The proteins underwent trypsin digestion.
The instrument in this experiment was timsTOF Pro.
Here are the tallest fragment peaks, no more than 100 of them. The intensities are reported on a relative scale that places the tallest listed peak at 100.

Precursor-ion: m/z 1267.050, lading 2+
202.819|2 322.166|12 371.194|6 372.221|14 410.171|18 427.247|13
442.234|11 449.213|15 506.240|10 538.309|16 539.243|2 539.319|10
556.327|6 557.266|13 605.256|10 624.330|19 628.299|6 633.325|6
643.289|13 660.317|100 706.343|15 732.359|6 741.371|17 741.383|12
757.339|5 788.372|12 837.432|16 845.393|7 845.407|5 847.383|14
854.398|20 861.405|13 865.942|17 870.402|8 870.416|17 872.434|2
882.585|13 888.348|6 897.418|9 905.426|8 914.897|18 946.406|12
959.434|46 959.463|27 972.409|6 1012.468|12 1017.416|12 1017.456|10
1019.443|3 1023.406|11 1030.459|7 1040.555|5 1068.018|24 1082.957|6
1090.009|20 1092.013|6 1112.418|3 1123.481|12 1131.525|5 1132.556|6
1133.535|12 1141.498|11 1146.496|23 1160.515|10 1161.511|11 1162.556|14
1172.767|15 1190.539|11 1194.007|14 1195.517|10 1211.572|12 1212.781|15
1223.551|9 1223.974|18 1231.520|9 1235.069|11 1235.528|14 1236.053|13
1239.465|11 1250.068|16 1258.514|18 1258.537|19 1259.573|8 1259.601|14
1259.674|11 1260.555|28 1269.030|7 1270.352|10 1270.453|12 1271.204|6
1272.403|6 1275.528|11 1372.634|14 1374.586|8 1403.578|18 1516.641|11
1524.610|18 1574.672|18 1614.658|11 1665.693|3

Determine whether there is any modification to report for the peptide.
Yes. To be listed: oxidation on M9 and propionamide on C25.

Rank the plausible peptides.
LQEALDAEM(+15.99)LEDEAGGGGAGPGGAC(+71.04)K
Probability: 0.90

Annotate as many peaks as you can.
b3 at 371.194, b4 at 442.234, y4 at 449.213, y5 at 506.240, y7-NH3 at 643.289, y7 at 660.317, b7 at 741.383, y9 at 788.372, y10 at 845.393, b8 at 870.416, y19-NH3^2 at 888.348, y12 at 959.434, b9 at 1017.456, y13 at 1030.459, y14-H2O at 1141.498, y24^2 at 1146.496, parent-CH4SO^2 at 1235.069, parent-NH3^2 at 1258.537, b11 at 1259.573, b12 at 1374.586, y16 at 1403.578, y17 at 1516.641, b14 at 1574.672, b15-NH3 at 1614.658

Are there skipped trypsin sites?
Count: 0.

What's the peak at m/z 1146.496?
m/z 1146.496 corresponds to y24^2, i.e. the last 24 residues (EALDAEMLEDEAGGGGAGPGGACK), charge 2+.